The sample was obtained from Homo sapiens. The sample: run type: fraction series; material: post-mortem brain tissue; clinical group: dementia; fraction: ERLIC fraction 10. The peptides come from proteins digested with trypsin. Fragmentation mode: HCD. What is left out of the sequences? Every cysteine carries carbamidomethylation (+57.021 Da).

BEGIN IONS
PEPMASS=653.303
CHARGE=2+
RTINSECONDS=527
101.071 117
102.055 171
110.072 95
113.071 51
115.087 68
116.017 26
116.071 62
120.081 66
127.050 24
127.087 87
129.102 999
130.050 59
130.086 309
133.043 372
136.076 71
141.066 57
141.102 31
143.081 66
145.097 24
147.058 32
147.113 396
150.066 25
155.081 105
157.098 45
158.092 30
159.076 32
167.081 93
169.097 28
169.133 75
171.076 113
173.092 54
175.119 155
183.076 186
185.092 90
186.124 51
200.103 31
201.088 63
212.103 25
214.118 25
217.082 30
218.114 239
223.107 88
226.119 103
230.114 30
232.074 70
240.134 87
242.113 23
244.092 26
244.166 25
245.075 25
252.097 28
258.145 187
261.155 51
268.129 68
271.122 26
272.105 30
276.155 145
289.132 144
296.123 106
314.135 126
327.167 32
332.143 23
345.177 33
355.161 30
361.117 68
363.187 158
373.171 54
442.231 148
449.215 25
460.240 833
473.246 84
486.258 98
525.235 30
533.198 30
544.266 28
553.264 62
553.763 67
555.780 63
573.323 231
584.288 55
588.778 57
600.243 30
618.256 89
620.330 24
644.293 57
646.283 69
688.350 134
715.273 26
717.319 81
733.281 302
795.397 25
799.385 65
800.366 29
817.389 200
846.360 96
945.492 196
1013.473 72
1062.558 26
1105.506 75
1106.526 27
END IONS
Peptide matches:
  (+42.01)-SACKEDIPSEK: firm
Modifications: acetylation on the N-terminus | Formula: C53H88N14O22S | Theoretical neutral mass: 1304.5918 Da | Share of listed intensity explained: 70% | Bonds covered: 10 of 10 | Protein: Astrocytic phosphoprotein PEA-15 (PEA15, Q15121) | Measured neutral mass: 1304.591 Da | Order taken from the database: none
Annotation: 102.06 a1+; 129.10 y1-H2O+; 130.05 b1+; 130.09 y1-NH3+; 133.04 Imm-C(cam); 147.11 y1+; 157.10 internal PS-CO; 167.08 internal PS-H2O; 173.09 a2+; 183.08 b2-H2O+; 185.09 internal PS; 201.09 b2+; 217.08 internal SE; 232.07 internal AC; 245.08 internal ED; 258.15 y2-H2O+; 276.16 y2+; 289.13 internal CK; 296.12 internal PSE-H2O; 314.14 internal PSE; 345.18 y3-H2O+; 355.16 internal KED-H2O; 361.12 b3+; 363.19 y3+; 373.17 internal KED; 442.23 y4-H2O+; 460.24 y4+; 473.25 y8++; 486.26 internal KEDI; 533.20 internal CKED; 553.26 y9++; 553.76 y9++ M+1; 573.32 y5+; 588.78 y10++; 600.24 b5-H2O+; 618.26 b5+; 644.29 p-H2O++; 688.35 y6+; 715.27 b6-H2O+; 733.28 b6+; 799.39 y7-H2O+; 800.37 y7-NH3+; 817.39 y7+; 846.36 b7+; 945.49 y8+; 1105.51 y9+